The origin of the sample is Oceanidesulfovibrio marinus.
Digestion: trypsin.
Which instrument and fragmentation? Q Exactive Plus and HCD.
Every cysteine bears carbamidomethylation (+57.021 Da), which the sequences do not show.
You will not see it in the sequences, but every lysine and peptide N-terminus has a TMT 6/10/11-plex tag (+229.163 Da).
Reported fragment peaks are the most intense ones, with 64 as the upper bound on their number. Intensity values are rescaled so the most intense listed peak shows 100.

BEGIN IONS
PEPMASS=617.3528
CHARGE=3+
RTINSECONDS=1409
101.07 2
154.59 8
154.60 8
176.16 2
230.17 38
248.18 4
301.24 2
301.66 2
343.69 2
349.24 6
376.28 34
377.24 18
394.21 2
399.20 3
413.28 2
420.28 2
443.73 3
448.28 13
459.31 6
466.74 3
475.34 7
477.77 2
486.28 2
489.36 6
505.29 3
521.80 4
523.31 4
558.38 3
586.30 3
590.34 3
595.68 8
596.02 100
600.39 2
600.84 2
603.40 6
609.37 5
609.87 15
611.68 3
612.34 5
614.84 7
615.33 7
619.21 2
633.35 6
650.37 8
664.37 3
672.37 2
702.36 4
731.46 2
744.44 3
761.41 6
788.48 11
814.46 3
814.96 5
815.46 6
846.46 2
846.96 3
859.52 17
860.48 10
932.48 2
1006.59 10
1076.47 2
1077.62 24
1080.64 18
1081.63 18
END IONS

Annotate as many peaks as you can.
596.02: p-CH4SO^3 | 230.17: whole tag | 376.28: y1 | 377.24: b1 | 615.33: b9^2 isotope | 614.84: b9^2 | 459.31: y2-CH4SO | 349.24: a1 | 523.31: y2 | 521.80: b7^2 | 664.37: b10^2 | 558.38: y3-CH4SO | 611.68: p-NH3^3 | 744.44: y5-CH4SO | 101.07: imm(Q) | 486.28: b6^2 | 477.77: b6-NH3^2

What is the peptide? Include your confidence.
FRPVNQAGEVM(ox)K (0.99)

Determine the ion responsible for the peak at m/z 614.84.
The ion b9^2 accounts for m/z 614.84: the first 9 residues (FRPVNQAGE), charge 2+.

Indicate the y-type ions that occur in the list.
y1 and y2.

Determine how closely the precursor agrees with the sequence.
+4.3 ppm, based on a calculated m/z of 617.3501.

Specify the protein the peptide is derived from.
Uncharacterized protein (E8L03_20360, A0ABX6NNC2), residues 199 to 210.